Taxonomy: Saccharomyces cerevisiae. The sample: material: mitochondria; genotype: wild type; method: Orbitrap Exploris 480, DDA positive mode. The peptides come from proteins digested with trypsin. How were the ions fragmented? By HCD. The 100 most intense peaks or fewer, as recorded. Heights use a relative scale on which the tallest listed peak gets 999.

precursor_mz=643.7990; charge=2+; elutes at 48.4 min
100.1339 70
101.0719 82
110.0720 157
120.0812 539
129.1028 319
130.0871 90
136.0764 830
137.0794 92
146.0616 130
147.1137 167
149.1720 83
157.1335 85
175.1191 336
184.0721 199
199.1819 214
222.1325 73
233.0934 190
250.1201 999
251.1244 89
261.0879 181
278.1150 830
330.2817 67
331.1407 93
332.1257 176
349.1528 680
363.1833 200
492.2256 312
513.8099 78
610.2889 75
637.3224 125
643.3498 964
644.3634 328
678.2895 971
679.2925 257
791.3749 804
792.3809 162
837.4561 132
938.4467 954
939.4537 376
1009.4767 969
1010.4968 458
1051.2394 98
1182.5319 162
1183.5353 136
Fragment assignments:
imm. F 120.08
imm. Y 136.08
imm. Y iso1 137.08
y1 175.12
a2 250.12
a2 iso1 251.12
b2-NH3 261.09
b2 278.12
b3-H2O 331.14
b3-NH3 332.13
b3 349.15
y3 363.18
y4 492.23
y6 678.29
y6 iso1 679.29
y7 791.37
y7 iso1 792.38
y8 938.45
y8 iso1 939.45
y9 1009.48
Match: NYAFLGEEGMR
Confidence in the match: near certain, 99%
Alternatives: -
Formula: C56H83N15O18S
Error: +5.7 ppm
Share of listed intensity explained: 69%
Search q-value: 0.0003
Neutral mass: 1285.583 Da
Order taken from the database: N1-Y2, G6-E7, G9-M10